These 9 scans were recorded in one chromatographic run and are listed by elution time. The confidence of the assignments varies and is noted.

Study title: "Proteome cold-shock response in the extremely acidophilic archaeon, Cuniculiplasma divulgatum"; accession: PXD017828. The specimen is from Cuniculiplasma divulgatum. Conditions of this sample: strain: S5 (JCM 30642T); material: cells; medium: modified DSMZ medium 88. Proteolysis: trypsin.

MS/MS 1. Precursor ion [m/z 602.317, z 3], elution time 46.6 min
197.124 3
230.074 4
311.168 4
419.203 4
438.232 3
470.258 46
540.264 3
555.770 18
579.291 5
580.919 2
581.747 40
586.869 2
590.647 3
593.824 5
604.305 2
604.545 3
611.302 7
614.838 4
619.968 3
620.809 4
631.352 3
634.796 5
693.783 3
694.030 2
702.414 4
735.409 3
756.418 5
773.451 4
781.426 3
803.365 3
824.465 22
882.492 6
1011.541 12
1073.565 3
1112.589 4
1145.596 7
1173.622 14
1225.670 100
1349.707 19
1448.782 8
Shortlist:
1) ENIVYLDNAATTQKPK (90%)
Intensity explained: 14%
Taxon: Cuniculiplasma divulgatum
Residues whose order the peaks leave open: E1-N2, D7-A9, T11-K16
Explained peaks:
197.124 3 ?
230.074 4 ?
311.168 4 ?
419.203 4 ?
438.232 3 b4-H2O
470.258 46 ?
540.264 3 ?
555.770 18 ?
579.291 5 ?
580.919 2 ?
581.747 40 ?
586.869 2 ?
590.647 3 ?
593.824 5 y11(2+)
604.305 2 ?
604.545 3 ?
611.302 7 ?
614.838 4 ?
619.968 3 ?
620.809 4 ?
631.352 3 ?
634.796 5 ?
693.783 3 ?
694.030 2 ?
702.414 4 y6
735.409 3 ?
756.418 5 y7-NH3
773.451 4 y7
781.426 3 y14(2+)
803.365 3 ?
824.465 22 ?
882.492 6 ?
1011.541 12 ?
1073.565 3 y10
1112.589 4 ?
1145.596 7 ?
1173.622 14 ?
1225.670 100 ?
1349.707 19 y12
1448.782 8 y13

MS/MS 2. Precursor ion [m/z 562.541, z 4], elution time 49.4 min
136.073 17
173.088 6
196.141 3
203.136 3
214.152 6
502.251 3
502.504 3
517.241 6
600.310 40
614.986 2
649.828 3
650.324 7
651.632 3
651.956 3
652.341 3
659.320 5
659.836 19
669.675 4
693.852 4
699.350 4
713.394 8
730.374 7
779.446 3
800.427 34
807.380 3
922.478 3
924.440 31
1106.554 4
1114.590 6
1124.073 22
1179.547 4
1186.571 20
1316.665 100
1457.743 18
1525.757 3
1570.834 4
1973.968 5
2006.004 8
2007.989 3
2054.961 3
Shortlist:
1) QIYGNTIASERPEHVLYEK (90%)
Intensity explained: 18%
Taxon: Cuniculiplasma divulgatum
Residues whose order the peaks leave open: Q1-I2, G4-T6, S9-E13, H14-K19
Explained peaks:
136.073 17 ?
173.088 6 ?
196.141 3 ?
203.136 3 ?
214.152 6 a2
502.251 3 ?
502.504 3 ?
517.241 6 ?
600.310 40 ?
614.986 2 y16(3+)
649.828 3 ?
650.324 7 ?
651.632 3 ?
651.956 3 ?
652.341 3 ?
659.320 5 b6-H2O
659.836 19 ?
669.675 4 ?
693.852 4 y11(2+)
699.350 4 ?
713.394 8 ?
730.374 7 b13(2+)
779.446 3 ?
800.427 34 ?
807.380 3 ?
922.478 3 ?
924.440 31 ?
1106.554 4 ?
1114.590 6 ?
1124.073 22 precursor(2+)
1179.547 4 ?
1186.571 20 ?
1316.665 100 ?
1457.743 18 y12
1525.757 3 ?
1570.834 4 y13
1973.968 5 ?
2006.004 8 y17
2007.989 3 ?
2054.961 3 ?

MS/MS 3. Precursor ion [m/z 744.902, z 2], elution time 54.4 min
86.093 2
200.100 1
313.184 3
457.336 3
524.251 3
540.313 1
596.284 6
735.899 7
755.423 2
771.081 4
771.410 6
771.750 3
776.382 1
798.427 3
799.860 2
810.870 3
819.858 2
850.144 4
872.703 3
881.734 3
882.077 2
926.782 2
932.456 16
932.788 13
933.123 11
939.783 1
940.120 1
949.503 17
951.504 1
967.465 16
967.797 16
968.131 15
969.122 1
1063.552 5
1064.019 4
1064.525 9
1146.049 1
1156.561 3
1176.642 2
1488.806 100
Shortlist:
1) QALLNPEGTIYAAK (90%)
Intensity explained: 51%
Taxon: Cuniculiplasma divulgatum
Residues whose order the peaks leave open: Q1-A2, P6-K14
Explained peaks:
86.093 2 ?
200.100 1 b2
313.184 3 b3
457.336 3 ?
524.251 3 ?
540.313 1 b5
596.284 6 ?
735.899 7 precursor-H2O(2+)
755.423 2 ?
771.081 4 ?
771.410 6 ?
771.750 3 ?
776.382 1 ?
798.427 3 ?
799.860 2 ?
810.870 3 ?
819.858 2 ?
850.144 4 ?
872.703 3 ?
881.734 3 ?
882.077 2 ?
926.782 2 ?
932.456 16 y9-NH3
932.788 13 ?
933.123 11 ?
939.783 1 ?
940.120 1 ?
949.503 17 y9
951.504 1 ?
967.465 16 ?
967.797 16 ?
968.131 15 ?
969.122 1 ?
1063.552 5 y10
1064.019 4 ?
1064.525 9 ?
1146.049 1 ?
1156.561 3 ?
1176.642 2 y11
1488.806 100 precursor

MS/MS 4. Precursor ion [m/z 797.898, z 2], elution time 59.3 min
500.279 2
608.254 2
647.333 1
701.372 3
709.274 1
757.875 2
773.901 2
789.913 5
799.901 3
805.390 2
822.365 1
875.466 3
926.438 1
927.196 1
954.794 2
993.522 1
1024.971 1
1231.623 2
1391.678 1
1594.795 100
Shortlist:
1) ISYEDIGGLSDQLGK (90%)
Intensity explained: 78%
Taxon: Cuniculiplasma divulgatum
Residues whose order the peaks leave open: I1-Y3, E4-D5, I6-L9, S10-L13, G14-K15
Explained peaks:
500.279 2 ?
608.254 2 b5
647.333 1 y6
701.372 3 ?
709.274 1 ?
757.875 2 ?
773.901 2 ?
789.913 5 ?
799.901 3 ?
805.390 2 ?
822.365 1 ?
875.466 3 ?
926.438 1 ?
927.196 1 ?
954.794 2 ?
993.522 1 ?
1024.971 1 ?
1231.623 2 y12
1391.678 1 b13
1594.795 100 precursor

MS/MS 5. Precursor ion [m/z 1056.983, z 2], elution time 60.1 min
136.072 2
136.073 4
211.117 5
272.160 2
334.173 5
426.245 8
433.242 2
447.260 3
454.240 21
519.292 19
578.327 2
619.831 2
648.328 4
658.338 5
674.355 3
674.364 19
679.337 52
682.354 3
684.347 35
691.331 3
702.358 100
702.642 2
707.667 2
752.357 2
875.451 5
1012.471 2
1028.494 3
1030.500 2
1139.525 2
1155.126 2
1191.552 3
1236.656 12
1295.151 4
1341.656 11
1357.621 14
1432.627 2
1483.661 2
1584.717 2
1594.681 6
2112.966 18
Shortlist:
1) SAIAGETYEYSQMYPGFAK (90%)
Intensity explained: 16%
Taxon: Cuniculiplasma divulgatum
Residues whose order the peaks leave open: S1-I3, A4-E6, Y8-E9, S11-M13, P15-K19
Explained peaks:
136.072 2 ?
136.073 4 immonium Y
211.117 5 ?
272.160 2 b3
334.173 5 ?
426.245 8 ?
433.242 2 ?
447.260 3 ?
454.240 21 ?
519.292 19 y5
578.327 2 ?
619.831 2 ?
648.328 4 ?
658.338 5 ?
674.355 3 ?
674.364 19 ?
679.337 52 ?
682.354 3 y6
684.347 35 ?
691.331 3 ?
702.358 100 ?
702.642 2 ?
707.667 2 ?
752.357 2 ?
875.451 5 ?
1012.471 2 ?
1028.494 3 y9
1030.500 2 ?
1139.525 2 ?
1155.126 2 ?
1191.552 3 y10
1236.656 12 ?
1295.151 4 ?
1341.656 11 ?
1357.621 14 ?
1432.627 2 ?
1483.661 2 y12
1584.717 2 y13
1594.681 6 b14
2112.966 18 precursor

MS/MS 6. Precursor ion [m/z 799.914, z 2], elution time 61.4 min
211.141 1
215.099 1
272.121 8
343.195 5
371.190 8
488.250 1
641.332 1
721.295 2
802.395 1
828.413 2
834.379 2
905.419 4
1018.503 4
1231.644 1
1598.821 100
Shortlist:
1) DVGVPIIALC[+57.0215]DANNK (99%)
Intensity explained: 94%
Taxon: Cuniculiplasma divulgatum
Residues whose order the peaks leave open: D1-V2, P5-I6, C10-K15
Explained peaks:
211.141 1 ?
215.099 1 b2
272.121 8 b3
343.195 5 a4
371.190 8 b4
488.250 1 ?
641.332 1 ?
721.295 2 y6
802.395 1 ?
828.413 2 ?
834.379 2 y7
905.419 4 y8
1018.503 4 y9
1231.644 1 ?
1598.821 100 precursor

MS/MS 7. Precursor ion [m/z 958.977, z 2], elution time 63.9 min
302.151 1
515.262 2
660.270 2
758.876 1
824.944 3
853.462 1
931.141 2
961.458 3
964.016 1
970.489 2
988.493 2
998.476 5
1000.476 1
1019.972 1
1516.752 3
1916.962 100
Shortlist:
1) GMIVNPETTDDEIEILK (60%)
Explained peaks:
302.151 1 b3
515.262 2 b5
660.270 2 ?
758.876 1 y13(2+)
824.944 3 ?
853.462 1 ?
931.141 2 ?
961.458 3 ?
964.016 1 ?
970.489 2 ?
988.493 2 ?
998.476 5 ?
1000.476 1 ?
1019.972 1 ?
1516.752 3 y13
1916.962 100 precursor

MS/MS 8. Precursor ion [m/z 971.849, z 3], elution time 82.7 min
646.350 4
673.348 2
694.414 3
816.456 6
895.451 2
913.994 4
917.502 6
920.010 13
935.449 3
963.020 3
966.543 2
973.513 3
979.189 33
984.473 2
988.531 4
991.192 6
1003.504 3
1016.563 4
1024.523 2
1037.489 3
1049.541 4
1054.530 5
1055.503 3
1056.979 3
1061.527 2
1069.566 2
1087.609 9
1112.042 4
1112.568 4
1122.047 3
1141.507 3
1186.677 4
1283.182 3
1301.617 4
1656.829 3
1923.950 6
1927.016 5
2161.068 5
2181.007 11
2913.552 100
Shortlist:
1) VGDVPLIGAGIYC[+57.0215]GLNGAVVATGLGEEIAK (90%)
Intensity explained: 47%
Taxon: Cuniculiplasma divulgatum
Residues whose order the peaks leave open: V1-I7, G8-G17, G23-L24, G25-K30
Explained peaks:
646.350 4 y6
673.348 2 ?
694.414 3 b7
816.456 6 y8
895.451 2 ?
913.994 4 ?
917.502 6 y9
920.010 13 ?
935.449 3 ?
963.020 3 ?
966.543 2 ?
973.513 3 ?
979.189 33 ?
984.473 2 ?
988.531 4 y10
991.192 6 ?
1003.504 3 ?
1016.563 4 ?
1024.523 2 ?
1037.489 3 ?
1049.541 4 ?
1054.530 5 ?
1055.503 3 ?
1056.979 3 ?
1061.527 2 ?
1069.566 2 ?
1087.609 9 y11
1112.042 4 ?
1112.568 4 ?
1122.047 3 ?
1141.507 3 ?
1186.677 4 y12
1283.182 3 ?
1301.617 4 ?
1656.829 3 b17
1923.950 6 ?
1927.016 5 ?
2161.068 5 ?
2181.007 11 ?
2913.552 100 precursor

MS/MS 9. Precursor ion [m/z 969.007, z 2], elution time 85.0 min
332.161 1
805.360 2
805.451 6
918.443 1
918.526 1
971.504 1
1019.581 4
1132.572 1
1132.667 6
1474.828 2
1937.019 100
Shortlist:
1) SMIMGADVITLPFDVLSK (90%)
Intensity explained: 99%
Residues whose order the peaks leave open: S1-I3, G5-V8, P12-K18
Explained peaks:
332.161 1 b3
805.360 2 b8
805.451 6 y7
918.443 1 b9
918.526 1 y8
971.504 1 ?
1019.581 4 y9
1132.572 1 b11
1132.667 6 y10
1474.828 2 y14
1937.019 100 precursor